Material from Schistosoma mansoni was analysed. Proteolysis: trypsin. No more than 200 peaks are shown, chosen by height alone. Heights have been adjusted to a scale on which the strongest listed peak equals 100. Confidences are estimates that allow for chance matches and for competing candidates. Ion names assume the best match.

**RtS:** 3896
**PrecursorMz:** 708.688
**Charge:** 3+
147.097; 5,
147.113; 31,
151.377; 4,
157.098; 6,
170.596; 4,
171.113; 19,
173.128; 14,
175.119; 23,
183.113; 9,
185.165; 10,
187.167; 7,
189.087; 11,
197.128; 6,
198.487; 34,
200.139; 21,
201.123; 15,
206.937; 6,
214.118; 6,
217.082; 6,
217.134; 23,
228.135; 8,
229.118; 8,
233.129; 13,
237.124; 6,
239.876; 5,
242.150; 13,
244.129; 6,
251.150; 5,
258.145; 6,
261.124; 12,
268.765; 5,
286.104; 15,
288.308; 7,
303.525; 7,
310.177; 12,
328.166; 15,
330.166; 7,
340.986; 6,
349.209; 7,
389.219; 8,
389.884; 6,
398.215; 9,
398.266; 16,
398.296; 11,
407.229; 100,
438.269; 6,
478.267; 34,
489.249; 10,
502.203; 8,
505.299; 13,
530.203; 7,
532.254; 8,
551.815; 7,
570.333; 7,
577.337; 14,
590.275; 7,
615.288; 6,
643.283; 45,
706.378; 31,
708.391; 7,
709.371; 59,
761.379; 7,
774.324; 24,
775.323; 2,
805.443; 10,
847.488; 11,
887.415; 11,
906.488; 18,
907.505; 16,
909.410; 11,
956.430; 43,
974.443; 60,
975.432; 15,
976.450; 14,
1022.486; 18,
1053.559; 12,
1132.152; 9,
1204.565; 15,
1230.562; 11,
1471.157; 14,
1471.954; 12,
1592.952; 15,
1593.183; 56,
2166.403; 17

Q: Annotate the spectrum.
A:
- 147.113: y1
- 310.177: y2
- 407.229: y3
- 478.267: y4
- 577.337: y5
- 706.378: y6
- 805.443: y7
- 906.488: y8
- 1053.559: y9
- 530.203: b5
- 643.283: b6
- 774.324: b7
- 887.415: b8
- 974.443: b9
- 389.219: y3-H2O
- 956.430: b9-H2O
- 502.203: a5
- 615.288: a6
- 330.166: int(TVE)
- 775.323: b7 13C

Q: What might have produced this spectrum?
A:
#1 YGGDHIMLSPFTVEVAPYK, 0.99

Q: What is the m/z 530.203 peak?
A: At m/z 530.203: b5, corresponding to the first 5 residues (YGGDH), charge 1+.

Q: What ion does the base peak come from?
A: m/z: 407.229 | Ion: y3 | Description: the last 3 residues (PYK), charge 1+

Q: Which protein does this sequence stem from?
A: Filamin (A0A5K4E8T7), residues 715 to 733; number of other genes with the same peptide: 4.